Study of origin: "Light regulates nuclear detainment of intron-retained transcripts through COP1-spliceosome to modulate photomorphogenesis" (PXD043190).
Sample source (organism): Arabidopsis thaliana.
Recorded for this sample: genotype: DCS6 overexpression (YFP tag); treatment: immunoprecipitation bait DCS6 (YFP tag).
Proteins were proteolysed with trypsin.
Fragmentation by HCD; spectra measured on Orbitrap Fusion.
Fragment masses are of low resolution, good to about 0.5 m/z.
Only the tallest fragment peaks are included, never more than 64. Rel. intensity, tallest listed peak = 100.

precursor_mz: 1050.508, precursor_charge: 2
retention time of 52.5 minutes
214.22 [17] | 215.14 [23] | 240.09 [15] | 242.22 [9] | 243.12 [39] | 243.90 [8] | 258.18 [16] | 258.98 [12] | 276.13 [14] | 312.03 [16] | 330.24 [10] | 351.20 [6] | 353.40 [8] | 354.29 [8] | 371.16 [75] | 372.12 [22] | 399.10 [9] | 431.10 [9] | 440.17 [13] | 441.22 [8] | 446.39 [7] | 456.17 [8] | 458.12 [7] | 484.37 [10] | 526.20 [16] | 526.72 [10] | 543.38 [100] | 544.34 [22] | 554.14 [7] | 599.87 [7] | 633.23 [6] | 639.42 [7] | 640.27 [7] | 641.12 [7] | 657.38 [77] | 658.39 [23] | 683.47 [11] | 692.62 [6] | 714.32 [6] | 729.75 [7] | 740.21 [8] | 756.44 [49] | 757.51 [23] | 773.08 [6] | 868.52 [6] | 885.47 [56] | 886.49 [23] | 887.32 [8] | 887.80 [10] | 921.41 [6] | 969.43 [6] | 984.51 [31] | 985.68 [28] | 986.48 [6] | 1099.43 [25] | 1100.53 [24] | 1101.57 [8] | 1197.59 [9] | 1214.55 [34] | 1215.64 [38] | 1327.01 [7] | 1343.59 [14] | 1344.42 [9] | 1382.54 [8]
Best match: LEQLSEGEDDVEVNPGLTR, 99%
PTMs: none | Formula: C87H142N24O36 | Monoisotopic mass: 2099.0019 Da | Observed mass: 2099.001 Da | Order not fixed by the main ion series: L1-E2, S5-G7, G16-L17, T18-R19
Peak identities: 215.14 is a2 | 243.12 is b2 | 258.18 is y2-H2O | 276.13 is y2 | 354.29 is b3-NH3 | 371.16 is b3 | 372.12 is b3 isotope | 446.39 is y4 | 456.17 is a4 | 484.37 is b4 | 526.20 is y5-NH3 | 543.38 is y5 | 544.34 is y5 isotope | 554.14 is b5-NH3 | 639.42 is y6-H2O | 640.27 is y6-NH3 | 657.38 is y6 | 658.39 is y6 isotope | 740.21 is b7-NH3 | 756.44 is y7 | 885.47 is y8 | 984.51 is y9 | 1099.43 is b10-NH3 or y10 | 1197.59 is y11-NH3 or b11-H2O | 1214.55 is y11 | 1215.64 is b11 | 1343.59 is y12 | 1344.42 is y12 isotope